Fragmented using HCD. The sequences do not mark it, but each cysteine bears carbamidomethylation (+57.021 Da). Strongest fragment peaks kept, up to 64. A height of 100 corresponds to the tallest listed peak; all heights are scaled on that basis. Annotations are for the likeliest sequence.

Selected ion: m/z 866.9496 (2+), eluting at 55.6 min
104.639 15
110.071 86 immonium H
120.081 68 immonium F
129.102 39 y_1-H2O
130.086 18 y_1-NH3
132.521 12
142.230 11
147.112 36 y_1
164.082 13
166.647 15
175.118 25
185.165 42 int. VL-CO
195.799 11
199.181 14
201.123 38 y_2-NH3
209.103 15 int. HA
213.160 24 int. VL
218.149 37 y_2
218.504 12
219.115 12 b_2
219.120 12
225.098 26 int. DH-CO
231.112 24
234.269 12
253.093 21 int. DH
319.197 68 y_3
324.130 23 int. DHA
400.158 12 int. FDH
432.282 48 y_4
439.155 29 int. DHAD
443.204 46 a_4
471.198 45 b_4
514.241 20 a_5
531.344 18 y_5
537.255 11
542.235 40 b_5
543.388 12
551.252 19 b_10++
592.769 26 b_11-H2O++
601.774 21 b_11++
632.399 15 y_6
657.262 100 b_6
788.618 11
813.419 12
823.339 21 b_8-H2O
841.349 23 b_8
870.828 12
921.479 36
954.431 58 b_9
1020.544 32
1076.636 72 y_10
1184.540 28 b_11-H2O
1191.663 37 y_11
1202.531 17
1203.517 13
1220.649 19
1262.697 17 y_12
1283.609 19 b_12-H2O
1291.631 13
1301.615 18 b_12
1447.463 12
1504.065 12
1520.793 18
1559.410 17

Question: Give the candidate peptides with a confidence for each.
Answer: AFDHADPSIFTVLTAK
Conf.: very strong

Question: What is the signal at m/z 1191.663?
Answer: The ion y_11 gives the peak at m/z 1191.663; it corresponds to the last 11 residues (DPSIFTVLTAK), charge 1+.

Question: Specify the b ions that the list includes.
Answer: b2, b4, b5, b6, b8, b9, b10, b11 and b12.

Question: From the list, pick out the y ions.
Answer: y1, y2, y3, y4, y5, y6, y10, y11 and y12.

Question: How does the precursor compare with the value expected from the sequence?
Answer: The calculated m/z is 866.9489, so the error is +0.8 ppm.